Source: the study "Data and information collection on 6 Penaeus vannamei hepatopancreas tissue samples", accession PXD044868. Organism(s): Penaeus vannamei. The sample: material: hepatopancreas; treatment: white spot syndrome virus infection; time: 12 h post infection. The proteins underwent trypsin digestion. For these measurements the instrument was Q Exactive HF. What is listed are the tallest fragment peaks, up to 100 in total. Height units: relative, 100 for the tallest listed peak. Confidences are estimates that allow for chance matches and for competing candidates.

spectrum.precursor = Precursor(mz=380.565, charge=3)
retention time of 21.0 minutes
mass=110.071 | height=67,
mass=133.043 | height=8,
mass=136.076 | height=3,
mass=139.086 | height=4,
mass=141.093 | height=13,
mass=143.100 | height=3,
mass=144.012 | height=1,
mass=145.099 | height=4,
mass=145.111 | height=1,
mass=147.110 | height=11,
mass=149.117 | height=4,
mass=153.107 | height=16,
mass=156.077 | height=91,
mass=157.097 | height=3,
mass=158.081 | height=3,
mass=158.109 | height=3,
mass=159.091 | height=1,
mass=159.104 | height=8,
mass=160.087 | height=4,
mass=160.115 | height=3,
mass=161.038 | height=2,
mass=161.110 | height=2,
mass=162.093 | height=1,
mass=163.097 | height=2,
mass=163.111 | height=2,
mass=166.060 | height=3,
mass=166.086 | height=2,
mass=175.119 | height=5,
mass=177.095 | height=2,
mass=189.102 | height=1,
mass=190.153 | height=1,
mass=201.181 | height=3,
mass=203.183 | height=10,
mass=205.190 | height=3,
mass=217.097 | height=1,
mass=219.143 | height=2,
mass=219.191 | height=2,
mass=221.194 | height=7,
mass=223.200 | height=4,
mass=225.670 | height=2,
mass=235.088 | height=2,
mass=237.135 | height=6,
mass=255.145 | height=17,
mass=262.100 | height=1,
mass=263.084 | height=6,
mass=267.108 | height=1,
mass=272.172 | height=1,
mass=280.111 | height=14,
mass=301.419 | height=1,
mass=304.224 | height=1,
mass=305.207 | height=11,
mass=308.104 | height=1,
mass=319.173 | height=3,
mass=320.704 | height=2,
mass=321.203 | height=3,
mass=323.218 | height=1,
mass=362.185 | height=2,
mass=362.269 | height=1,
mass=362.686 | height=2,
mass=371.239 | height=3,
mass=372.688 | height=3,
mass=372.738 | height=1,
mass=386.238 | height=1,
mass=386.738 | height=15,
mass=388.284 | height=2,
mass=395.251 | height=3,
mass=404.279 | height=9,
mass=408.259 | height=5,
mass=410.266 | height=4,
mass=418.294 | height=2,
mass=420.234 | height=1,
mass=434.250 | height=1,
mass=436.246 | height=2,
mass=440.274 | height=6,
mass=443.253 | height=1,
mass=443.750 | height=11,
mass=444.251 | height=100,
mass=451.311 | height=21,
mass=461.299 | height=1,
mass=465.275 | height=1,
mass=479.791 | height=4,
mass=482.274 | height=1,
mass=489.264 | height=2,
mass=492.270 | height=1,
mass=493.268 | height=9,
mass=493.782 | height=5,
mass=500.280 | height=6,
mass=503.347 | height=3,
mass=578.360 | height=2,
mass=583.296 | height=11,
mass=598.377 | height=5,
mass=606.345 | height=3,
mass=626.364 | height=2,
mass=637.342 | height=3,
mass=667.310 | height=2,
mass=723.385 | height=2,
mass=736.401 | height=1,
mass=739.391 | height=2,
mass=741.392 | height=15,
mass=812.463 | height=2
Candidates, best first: {"[iTRAQ8plex]-VVHEVPR": "75%"}
Peak annotations:
immonium H	110.071
y1	175.119
y2-NH3	255.145
y2	272.172
y5(2+)	319.173
b3(2+)	320.704
y3	371.239
b1	404.279
y4-H2O	482.274
y4	500.280
b2	503.347
y5	637.342
y6	736.401